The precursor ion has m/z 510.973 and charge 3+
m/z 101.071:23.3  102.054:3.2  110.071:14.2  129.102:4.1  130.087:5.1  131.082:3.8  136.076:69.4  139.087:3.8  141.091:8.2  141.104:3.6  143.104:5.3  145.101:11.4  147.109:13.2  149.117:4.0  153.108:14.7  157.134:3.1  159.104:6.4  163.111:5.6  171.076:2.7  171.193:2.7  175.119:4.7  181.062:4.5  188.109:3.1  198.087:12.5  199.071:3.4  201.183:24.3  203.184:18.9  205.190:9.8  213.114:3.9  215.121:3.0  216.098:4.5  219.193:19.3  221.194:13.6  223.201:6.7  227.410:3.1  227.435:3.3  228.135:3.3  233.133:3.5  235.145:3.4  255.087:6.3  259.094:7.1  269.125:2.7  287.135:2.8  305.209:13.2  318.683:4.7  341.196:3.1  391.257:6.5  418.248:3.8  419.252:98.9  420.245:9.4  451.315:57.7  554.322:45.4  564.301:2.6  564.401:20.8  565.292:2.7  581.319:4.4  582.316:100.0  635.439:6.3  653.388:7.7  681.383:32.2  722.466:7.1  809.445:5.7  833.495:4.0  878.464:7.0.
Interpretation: [+304.2054]-NYVQSALK[+304.2054] (firm)
Mods: an iTRAQ 8-plex tag on the N-terminus and an iTRAQ 8-plex tag on K8
Chemical formula: C55[13C]14H115N17[15N]2O19
Explained intensity: 65%
Backbone bonds with an ion: 7 of 7
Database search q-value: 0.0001
Protein match: Ubiquitin carboxyl-terminal hydrolase 8 (USP8, A0A452EF07)
Position in protein: 35-42
Protein's organism: Capra hircus
Neutral mass: 1529.897 Da
Annotated peaks: 451.315 y(1), 564.401 y(2), 635.439 y(3), 722.466 y(4), 419.252 b(1), 582.316 b(2), 681.383 b(3), 809.445 b(4), 833.495 y(5)-NH3, 564.301 b(2)-H2O, 565.292 b(2)-NH3, 878.464 b(5)-H2O, 391.257 a(1), 554.322 a(2), 653.388 a(3), 198.087 int QS-H2O, 216.098 int QS, 269.125 int QSA-H2O, 287.135 int QSA, 101.071 Q immonium, 136.076 Y immonium, 305.209 intact tag

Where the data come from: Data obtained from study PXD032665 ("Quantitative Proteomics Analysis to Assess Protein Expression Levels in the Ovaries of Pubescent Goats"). Sample from Capra hircus. The digest was prepared with trypsin. Tandem mass spectra were obtained on Q Exactive HF.